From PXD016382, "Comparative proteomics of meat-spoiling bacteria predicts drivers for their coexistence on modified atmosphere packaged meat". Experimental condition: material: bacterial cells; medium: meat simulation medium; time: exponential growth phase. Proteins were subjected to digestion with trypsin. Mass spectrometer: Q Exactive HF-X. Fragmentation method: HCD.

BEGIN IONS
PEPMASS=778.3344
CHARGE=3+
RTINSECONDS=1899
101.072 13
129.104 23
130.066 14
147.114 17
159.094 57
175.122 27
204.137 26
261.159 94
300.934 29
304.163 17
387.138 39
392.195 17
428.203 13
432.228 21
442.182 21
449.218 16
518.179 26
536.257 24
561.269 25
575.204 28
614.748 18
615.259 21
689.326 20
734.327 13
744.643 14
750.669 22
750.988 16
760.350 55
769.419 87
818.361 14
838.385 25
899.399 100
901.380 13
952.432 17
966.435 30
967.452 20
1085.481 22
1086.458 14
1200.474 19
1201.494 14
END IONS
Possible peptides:
1) IGETHDGGAQMDWMDQEQER (confidence 0.90)
Formula: C94H141N29O37S2
Monoisotopic mass: 2331.9485 Da
Mass error: +14.1 ppm
Explained intensity: 22%
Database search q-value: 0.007
Order not fixed by the main ion series: I1-A9, M11-D15
Explained peaks: 159.094: immonium W | 966.435: b10 | 175.122: y1 | 561.269: y4 | 838.385: b9 | 432.228: y3 | 689.326: y5 | 304.163: y2 | 101.072: immonium Q